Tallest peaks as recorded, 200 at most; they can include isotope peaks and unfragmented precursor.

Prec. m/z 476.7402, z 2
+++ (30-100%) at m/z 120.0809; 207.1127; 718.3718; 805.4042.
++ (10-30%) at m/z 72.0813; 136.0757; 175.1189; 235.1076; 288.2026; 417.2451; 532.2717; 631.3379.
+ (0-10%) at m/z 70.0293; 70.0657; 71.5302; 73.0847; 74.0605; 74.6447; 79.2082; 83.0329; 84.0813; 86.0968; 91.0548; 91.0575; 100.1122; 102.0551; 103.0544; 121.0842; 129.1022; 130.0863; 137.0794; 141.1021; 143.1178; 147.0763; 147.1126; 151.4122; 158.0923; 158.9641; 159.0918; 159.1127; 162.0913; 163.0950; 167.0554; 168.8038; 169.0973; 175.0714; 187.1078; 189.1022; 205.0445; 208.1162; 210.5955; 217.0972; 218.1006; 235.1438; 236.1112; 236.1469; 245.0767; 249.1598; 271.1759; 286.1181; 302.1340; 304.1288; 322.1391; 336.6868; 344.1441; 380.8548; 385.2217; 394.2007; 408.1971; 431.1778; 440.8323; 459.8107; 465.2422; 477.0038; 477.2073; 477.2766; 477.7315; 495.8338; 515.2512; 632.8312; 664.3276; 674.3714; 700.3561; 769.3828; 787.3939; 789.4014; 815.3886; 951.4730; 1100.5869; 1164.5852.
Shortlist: {"FSSVDELR": "99%"}
Modifications: none | Molecular formula: C41H65N11O15 | Mass error: -0.3 ppm | Explained intensity: 78% | Bond coverage: 7 of 7 | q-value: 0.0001
Matched peaks: V immonium = 72.0813, V immonium 13C = 73.0847, L/I immonium = 86.0968, E immonium = 102.0551, F immonium = 120.0809, F immonium 13C = 121.0842, internal SS-CO = 147.0763, y1-NH3 = 158.0923, internal SV-CO = 159.1127, internal SV-H2O = 169.0973, internal SS = 175.0714, y1 = 175.1189, internal SV = 187.1078, a2 = 207.1127, a2 13C = 208.1162, b2-H2O = 217.0972, b2-H2O 13C = 218.1006, b2 = 235.1076, b2 13C = 236.1112, internal DE = 245.0767, y2-NH3 = 271.1759, y2 = 288.2026, internal SVD = 302.1340, b3-H2O = 304.1288, b3 = 322.1391, internal VDE = 344.1441, y7-H2O 2+ = 394.2007, y3 = 417.2451, internal SVDE = 431.1778, y4 = 532.2717, y5 = 631.3379, y6-H2O = 700.3561, y6 = 718.3718, y7-H2O = 787.3939, y7 = 805.4042

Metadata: This one is from Nitrososphaera viennensis EN76. Sample details: strain: EN76; material: membrane fraction; medium: freshwater medium with ammonium chloride and pyruvate; setting: continuous bioreactor culture; extract: n-dodecyl-beta-D-maltoside solubilised membrane proteins, gel bands. Digestion: trypsin. Mass spectrometer used: Q Exactive HF. Where isotope peaks gave a fragment's charge, it was converted to its singly charged m/z.